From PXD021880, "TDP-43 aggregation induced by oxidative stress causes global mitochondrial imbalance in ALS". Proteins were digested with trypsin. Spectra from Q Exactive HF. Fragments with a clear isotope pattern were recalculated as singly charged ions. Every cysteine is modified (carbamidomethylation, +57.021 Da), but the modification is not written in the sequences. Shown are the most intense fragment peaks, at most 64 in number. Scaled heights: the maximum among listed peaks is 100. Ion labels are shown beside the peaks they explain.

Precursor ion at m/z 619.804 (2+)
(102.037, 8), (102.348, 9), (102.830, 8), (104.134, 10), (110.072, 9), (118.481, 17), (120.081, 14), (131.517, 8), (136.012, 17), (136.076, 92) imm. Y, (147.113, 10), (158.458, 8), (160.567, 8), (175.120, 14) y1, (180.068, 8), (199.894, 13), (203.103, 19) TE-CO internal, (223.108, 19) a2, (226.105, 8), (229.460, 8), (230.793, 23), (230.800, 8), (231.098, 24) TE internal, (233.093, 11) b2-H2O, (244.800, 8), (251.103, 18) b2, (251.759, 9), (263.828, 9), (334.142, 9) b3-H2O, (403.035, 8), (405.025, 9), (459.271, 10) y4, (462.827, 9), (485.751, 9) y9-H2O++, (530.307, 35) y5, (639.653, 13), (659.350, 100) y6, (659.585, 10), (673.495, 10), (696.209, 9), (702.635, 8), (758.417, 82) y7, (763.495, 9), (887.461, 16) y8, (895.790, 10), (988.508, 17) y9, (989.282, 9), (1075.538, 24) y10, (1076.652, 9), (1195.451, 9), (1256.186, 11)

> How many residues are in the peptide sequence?
11 residues long.

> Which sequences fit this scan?
YSTEVEAAVNR [0.99]